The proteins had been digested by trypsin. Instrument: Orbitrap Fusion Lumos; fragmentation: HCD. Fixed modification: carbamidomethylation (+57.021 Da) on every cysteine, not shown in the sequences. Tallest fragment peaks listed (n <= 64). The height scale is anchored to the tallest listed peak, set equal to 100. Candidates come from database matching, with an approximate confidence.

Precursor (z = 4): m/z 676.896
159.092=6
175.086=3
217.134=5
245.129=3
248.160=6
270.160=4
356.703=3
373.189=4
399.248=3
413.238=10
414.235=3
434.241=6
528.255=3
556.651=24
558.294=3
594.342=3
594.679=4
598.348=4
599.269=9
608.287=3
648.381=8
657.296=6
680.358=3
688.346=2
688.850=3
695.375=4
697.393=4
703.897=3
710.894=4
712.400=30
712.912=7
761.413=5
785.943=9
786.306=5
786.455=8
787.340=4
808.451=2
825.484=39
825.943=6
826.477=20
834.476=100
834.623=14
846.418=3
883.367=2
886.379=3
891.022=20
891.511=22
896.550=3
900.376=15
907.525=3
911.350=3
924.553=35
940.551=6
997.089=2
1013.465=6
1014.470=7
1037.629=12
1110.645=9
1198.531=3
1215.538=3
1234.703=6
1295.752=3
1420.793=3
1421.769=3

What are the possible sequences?
1) KVGEALNLVIPFQGKPRPQVVWTK (confidence 99%)

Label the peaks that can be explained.
imm W (159.092) | internal PF-CO (217.134) | internal PF (245.129) | y(2) (248.160) | b(7)²⁺ (356.703) | internal PFQ (373.189) | b(8)²⁺ (413.238) | b(4) (414.235) | y(3) (434.241) | y(14)³⁺ (556.651) | y(15)³⁺ (594.342) | y(15)³⁺ M+1 (594.679) | b(6) (598.348) | y(11)²⁺ (648.381) | b(7)-NH3 (695.375) | y(12)-NH3²⁺ (703.897) | b(7) (712.400) | y(13)²⁺ (785.943) | b(8)-NH3 (808.451) | b(8) (825.484) | y(14)-NH3²⁺ (825.943) | y(22)³⁺ (826.477) | y(14)²⁺ (834.476) | y(15)²⁺ (891.022) | a(9) (896.550) | b(9)-NH3 (907.525) | b(9) (924.553) | y(16)²⁺ (940.551) | y(17)²⁺ (997.089) | b(10) (1037.629) | y(9) (1110.645) | y(11) (1295.752)

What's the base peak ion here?
Assignment for m/z 834.476: y(14)²⁺, i.e. the last 14 residues (PFQGKPRPQVVWTK), charge 2+.